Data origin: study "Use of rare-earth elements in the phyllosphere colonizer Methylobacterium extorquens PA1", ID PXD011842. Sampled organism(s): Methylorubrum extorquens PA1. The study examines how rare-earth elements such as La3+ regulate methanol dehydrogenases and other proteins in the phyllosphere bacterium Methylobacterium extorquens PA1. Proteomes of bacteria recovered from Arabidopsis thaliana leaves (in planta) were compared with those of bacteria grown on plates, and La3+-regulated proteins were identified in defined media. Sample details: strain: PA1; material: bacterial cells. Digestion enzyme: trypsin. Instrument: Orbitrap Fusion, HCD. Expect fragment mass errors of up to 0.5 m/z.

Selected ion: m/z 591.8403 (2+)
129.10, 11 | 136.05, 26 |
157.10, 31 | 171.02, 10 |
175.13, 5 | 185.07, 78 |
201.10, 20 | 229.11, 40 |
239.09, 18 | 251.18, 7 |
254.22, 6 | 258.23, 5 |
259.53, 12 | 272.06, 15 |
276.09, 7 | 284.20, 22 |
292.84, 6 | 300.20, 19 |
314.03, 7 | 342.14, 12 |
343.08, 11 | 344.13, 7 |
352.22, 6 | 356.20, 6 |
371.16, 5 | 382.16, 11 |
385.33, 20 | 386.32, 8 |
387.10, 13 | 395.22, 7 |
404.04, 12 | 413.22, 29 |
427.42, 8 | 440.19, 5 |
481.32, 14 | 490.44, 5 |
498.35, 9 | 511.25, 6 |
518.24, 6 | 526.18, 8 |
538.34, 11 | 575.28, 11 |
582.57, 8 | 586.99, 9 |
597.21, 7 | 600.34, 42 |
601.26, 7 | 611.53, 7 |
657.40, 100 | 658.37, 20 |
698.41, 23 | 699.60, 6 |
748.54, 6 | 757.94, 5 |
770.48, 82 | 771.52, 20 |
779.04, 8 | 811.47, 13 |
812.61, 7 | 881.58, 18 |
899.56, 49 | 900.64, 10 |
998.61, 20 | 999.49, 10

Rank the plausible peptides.
LAVELGPVQEK
Estimated probability: 99%
Runners-up: none found

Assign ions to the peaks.
y1-H2O 129.10, a2 157.10, b2 185.07, y2-H2O 258.23, y2 276.09, b3 284.20, a4 385.33, b4-H2O 395.22, b4 413.22, a5 498.35, y5 600.34, y5 M+1 601.26, y6 657.40, y6 M+1 658.37, y7 770.48, y7 M+1 771.52, y8 899.56, y8 M+1 900.64, y9 998.61, y9 M+1 999.49

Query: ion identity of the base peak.
That's y6 at m/z 657.40, in other words the last 6 residues (GPVQEK), charge 1+.

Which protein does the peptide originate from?
Tat pathway signal protein (KEC54_09290, A0AAX3WJJ4), residues 96 to 106; the same sequence is also encoded elsewhere (other genes: 2).

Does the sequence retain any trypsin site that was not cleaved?
Count: 0.